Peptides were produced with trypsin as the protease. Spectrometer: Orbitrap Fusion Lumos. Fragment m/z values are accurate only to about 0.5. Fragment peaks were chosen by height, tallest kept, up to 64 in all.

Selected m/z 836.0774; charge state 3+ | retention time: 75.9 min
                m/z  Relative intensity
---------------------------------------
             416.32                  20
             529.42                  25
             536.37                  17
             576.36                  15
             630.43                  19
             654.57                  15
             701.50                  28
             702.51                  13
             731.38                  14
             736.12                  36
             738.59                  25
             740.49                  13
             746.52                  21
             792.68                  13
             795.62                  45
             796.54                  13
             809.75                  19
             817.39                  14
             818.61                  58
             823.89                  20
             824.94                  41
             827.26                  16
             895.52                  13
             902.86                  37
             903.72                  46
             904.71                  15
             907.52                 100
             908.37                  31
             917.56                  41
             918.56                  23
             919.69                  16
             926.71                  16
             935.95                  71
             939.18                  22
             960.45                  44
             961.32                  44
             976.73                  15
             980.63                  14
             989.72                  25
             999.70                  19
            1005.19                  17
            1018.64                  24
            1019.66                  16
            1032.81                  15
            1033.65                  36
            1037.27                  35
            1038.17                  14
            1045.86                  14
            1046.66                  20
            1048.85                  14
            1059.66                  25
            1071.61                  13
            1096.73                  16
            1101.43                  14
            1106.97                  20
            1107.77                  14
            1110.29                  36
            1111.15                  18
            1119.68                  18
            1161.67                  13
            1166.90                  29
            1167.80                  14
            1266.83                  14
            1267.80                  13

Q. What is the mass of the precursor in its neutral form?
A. 2505.210 Da = 3 × (m/z − 1.00728).

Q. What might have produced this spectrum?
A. THLSEVQEFFENQSEATLQLR
Conf.: confident

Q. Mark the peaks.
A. 416.32 (y3), 529.42 (y4), 630.43 (y5), 701.50 (y6), 917.56 (y8), 1071.61 (b9), 536.37 (b9^2), 731.38 (b12^2), 903.72 (b15^2), 939.18 (b16^2), 989.72 (b17^2), 1110.29 (b19^2), 1166.90 (b20^2), 907.52 (b8-NH3), 980.63 (b17-H2O^2), 1037.27 (b18-H2O^2), 795.62 (b13^2 or b7), 1045.86 (y9 or b18^2), 702.51 (y6 iso1), 908.37 (b8-NH3 iso1), 918.56 (y8 iso1)

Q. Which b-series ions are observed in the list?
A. b9, b12, b15, b16, b17, b19 and b20.

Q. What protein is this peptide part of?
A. Leucyl-cystinyl aminopeptidase (Lnpep, P97629), residues 978 to 998.

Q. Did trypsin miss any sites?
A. Missed sites: 0.

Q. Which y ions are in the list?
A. y3, y4, y5, y6 and y8.